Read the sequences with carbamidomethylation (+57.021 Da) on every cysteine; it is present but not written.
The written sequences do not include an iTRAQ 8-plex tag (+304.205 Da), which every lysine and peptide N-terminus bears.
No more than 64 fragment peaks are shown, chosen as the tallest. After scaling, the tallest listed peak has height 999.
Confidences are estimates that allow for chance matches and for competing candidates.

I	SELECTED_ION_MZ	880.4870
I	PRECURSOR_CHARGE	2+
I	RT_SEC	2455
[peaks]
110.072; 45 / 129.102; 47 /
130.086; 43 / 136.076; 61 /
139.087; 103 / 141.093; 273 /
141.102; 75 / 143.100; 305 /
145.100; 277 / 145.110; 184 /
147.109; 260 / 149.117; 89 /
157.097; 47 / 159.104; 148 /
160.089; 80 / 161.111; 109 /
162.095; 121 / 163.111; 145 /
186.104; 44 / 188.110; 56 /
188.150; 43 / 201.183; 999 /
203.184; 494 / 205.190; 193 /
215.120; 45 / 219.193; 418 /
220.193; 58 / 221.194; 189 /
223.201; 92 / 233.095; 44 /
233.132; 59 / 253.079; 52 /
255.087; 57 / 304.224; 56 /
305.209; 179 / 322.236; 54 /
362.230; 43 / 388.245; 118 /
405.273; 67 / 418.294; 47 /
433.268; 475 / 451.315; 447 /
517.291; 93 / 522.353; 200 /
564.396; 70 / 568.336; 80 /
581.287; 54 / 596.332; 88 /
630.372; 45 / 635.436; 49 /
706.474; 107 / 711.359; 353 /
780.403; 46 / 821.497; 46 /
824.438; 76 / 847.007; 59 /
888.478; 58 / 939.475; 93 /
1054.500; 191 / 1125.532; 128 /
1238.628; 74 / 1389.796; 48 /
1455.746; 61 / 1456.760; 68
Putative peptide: QYDIDDAIAK
Reliability: 99%
Formula: C64[13C]14H126N18[15N]2O25
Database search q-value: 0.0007
Fragment matches: 433.268 = b1, 451.315 = y1, 711.359 = b3, 522.353 = y2, 1054.500 = b6, 305.209 = tag ion, 1125.532 = b7, 706.474 = y4, 939.475 = b5, 596.332 = b2, 568.336 = a2, 824.438 = b4, 1238.628 = b8, 405.273 = a1, 136.076 = imm(Y), 635.436 = y3, 821.497 = y5

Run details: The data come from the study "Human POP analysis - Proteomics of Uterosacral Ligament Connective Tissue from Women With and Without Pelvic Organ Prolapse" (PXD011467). Taxonomy: Homo sapiens. Sample conditions: material: uterosacral ligament connective tissue. Digest: trypsin. Source instrument: Q Exactive.